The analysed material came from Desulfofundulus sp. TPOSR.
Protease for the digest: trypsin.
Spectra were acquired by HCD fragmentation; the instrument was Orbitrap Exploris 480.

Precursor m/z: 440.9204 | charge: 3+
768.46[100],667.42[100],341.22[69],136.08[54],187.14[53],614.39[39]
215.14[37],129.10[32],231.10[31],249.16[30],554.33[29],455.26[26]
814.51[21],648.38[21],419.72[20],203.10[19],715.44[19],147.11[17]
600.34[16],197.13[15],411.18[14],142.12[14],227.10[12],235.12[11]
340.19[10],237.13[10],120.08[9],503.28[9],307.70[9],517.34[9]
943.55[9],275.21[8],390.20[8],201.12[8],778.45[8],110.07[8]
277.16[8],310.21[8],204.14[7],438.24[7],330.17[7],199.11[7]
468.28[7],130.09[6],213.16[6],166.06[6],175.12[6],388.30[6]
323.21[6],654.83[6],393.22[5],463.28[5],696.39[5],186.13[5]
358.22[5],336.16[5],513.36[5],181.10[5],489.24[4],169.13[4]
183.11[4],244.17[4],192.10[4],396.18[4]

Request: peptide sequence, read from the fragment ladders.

Taking the precursor at m/z 440.9204 with its charge of 3+, we get a neutral mass of 1319.739 Da.

y series (read from the C-terminus; start 19.018, water plus a proton):
y1 147.11: +128.09 = K
y2 275.21: +128.10 = K
y3 388.30: +113.09 = L/I
y4 517.34: +129.04 = E
y5 614.39: +97.05 = P
y6 715.44: +101.05 = T
y7 814.51: +99.07 = V
y8 943.55: +129.04 = E
From the last y ion to the whole peptide (MH+): 377.20 = a stretch that the mass alone does not identify

These steps get as far as <gap 377.20>EVTPELKK, leaving the gaps open. Read L as L or I.

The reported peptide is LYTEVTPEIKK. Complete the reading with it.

377.20: LYT, 377.195 by calculation
Calculated mass 1319.734 Da; observed 1319.739 Da.

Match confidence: 0.99
Assigned peaks:
129.10: y1-H2O
130.09: y1-NH3
136.08: immonium Y
147.11: y1
249.16: a2
275.21: y2
277.16: b2
307.70: y5++
330.17: internal TEV
340.19: internal PEI
358.22: y6++
388.30: y3
463.28: y8-H2O++
468.28: internal PEIK
489.24: b4-H2O
517.34: y4
614.39: y5
715.44: y6
814.51: y7
943.55: y8
Probable second peptide in the scan: ITLVNPPK (2+), giving b2 215.14, y2 244.17, y3 341.22, y4 455.26, y5 554.33, y6 667.42, y7 768.46